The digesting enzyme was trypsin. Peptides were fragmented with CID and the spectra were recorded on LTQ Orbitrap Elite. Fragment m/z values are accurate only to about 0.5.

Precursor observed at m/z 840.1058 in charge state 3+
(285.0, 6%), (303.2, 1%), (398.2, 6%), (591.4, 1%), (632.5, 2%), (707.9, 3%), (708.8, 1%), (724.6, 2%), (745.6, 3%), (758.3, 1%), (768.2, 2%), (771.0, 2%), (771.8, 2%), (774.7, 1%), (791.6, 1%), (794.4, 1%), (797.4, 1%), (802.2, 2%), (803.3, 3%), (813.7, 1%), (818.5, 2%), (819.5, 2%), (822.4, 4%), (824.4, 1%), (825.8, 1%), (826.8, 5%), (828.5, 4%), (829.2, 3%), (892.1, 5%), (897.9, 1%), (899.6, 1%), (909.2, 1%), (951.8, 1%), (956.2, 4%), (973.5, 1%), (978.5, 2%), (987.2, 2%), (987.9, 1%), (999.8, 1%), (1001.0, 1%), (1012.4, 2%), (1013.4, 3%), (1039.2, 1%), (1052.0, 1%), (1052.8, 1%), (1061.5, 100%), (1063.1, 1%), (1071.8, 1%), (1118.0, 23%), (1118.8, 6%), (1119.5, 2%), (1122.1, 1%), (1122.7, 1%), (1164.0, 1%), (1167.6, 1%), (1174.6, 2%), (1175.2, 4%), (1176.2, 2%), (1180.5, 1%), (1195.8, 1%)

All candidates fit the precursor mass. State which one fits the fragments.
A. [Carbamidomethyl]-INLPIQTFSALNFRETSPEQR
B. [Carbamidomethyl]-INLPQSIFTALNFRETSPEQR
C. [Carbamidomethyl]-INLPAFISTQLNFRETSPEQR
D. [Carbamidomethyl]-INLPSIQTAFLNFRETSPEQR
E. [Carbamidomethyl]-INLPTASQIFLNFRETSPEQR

Best fit: A

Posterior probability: 0.85
Assignments: 398.2 b3 | 707.9 y18^3 | 745.6 y19^3 | 892.1 y15^2 | 956.2 y16^2 | 1118.0 y19^2 | 1174.6 y20^2